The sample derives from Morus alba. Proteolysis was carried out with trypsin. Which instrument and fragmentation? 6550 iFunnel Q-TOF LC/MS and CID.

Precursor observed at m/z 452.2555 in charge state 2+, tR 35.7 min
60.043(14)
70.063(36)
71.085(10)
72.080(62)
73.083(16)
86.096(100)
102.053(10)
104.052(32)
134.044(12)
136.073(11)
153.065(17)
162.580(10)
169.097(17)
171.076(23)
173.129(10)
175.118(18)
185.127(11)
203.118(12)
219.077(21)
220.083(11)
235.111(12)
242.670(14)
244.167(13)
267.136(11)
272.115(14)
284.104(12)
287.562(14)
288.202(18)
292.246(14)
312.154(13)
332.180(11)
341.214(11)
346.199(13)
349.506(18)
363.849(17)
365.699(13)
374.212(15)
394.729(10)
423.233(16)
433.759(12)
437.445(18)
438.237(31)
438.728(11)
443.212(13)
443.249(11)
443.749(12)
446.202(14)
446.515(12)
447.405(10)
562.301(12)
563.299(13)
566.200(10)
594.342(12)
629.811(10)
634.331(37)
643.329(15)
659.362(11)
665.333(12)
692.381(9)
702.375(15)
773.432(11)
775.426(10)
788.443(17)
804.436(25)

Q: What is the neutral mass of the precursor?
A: Computed: 902.496 Da. Method: (m/z − 1.00728) × 2.

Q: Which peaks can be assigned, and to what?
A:
| m/z | ion |
|---|---|
| 175.118 | y(1) |
| 288.202 | y(2) |
| 563.299 | y(4) |
| 634.331 | y(5) |
| 374.212 | y(6)^2 |
| 804.436 | y(7) |
| 341.214 | b(4) |
| 365.699 | y(6)-17^2 |
| 443.249 | prec-18^2 |
| 72.080 | V immonium |
| 86.096 | L/I immonium |
| 104.052 | M immonium |
| 443.749 | prec-18^2 M+1 |

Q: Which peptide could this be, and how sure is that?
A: VGLAQM(+15.99)LR 99%

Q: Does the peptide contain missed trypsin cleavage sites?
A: None were missed.

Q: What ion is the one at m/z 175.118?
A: It is y(1) at m/z 175.118: the last residue (R), charge 1+.

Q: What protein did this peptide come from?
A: pyridoxal 5'-phosphate synthase (glutamine hydrolyzing) (L484_022003, W9RXB1, Morus notabilis), residues 28 to 35.